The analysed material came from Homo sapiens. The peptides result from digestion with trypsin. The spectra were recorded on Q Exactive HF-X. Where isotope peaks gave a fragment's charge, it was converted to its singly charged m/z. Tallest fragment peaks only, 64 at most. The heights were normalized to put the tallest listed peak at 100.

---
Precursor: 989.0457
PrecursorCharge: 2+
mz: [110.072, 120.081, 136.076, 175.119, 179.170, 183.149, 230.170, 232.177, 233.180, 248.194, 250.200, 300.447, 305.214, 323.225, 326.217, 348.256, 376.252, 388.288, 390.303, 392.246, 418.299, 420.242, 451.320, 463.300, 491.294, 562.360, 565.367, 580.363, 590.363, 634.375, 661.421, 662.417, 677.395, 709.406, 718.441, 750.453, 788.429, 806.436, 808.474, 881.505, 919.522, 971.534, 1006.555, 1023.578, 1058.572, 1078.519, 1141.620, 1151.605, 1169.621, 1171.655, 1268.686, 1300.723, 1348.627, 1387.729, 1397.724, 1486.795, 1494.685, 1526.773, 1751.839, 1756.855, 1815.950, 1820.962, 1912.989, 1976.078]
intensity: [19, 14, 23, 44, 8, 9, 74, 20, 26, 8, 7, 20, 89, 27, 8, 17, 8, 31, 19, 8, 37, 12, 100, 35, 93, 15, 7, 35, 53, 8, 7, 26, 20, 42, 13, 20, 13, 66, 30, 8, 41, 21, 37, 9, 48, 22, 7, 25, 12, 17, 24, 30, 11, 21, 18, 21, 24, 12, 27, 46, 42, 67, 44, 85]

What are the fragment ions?
* 451.320 = y1 +K[TMTpro]
* 580.363 = y2 +E
* 709.406 = y3 +E
* 808.474 = y4 +V
* 971.534 = y5 +Y
* 1058.572 = y6 +S
* 1171.655 = y7 +L
* 1387.729 = y9 +SE
* 1486.795 = y10 +V
* 491.294 = b1 +[TMTpro]-W
* 590.363 = b2 +V
* 677.395 = b3 +S
* 806.436 = b4 +E
* 919.522 = b5 +L
* 1006.555 = b6 +S
* 1169.621 = b7 +Y
* 1268.686 = b8 +V
* 1397.724 = b9 +E
* 1526.773 = b10 +E
* 788.429 = b4-H2O
* 1151.605 = b7-H2O
* 463.300 = a1
* 1141.620 = a7
* 136.076 = immonium Y
* 305.214 = tag ion

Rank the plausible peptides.
[TMTpro]-WVSELSYVEEK[TMTpro]
Certainty: confident, 99%

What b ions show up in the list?
b1, b2, b3, b4, b5, b6, b7, b8, b9 and b10.

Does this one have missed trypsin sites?
The peptide contains none.

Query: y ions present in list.
y1, y2, y3, y4, y5, y6, y7, y9 and y10.